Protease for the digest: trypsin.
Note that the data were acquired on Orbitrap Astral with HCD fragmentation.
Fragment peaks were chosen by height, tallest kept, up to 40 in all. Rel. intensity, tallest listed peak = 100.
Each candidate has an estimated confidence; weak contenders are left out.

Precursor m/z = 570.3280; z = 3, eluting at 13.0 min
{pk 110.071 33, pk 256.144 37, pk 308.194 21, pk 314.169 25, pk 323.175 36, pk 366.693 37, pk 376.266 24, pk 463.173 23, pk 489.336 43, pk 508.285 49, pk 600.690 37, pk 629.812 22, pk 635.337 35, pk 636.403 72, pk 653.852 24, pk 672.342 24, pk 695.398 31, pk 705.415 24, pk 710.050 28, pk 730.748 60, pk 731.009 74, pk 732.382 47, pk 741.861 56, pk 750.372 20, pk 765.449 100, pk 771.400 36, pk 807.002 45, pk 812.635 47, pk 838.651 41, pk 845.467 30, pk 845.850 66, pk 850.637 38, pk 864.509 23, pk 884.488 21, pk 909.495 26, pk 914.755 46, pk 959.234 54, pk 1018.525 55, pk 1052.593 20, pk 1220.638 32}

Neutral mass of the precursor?
Taking the proton mass 1.00728 off the m/z and then multiplying by 3 gives 1707.962 Da.

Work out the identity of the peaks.
imm(H) = 110.071, y5-18(2+) = 314.169, y5(2+) = 323.175, y6(2+) = 366.693, b2 = 489.336, y4 = 508.285, b3 = 636.403, y6 = 732.382, b4 = 765.449, y7 = 845.467, b5 = 864.509, y10 = 1220.638

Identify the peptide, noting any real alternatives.
[+304.2071]-ALFEVISHSFVR
Confidence: very high

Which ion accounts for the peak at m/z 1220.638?
Peak m/z 1220.638 -> y10: the last 10 residues (FEVISHSFVR), charge 1+.

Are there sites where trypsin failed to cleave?
There are none.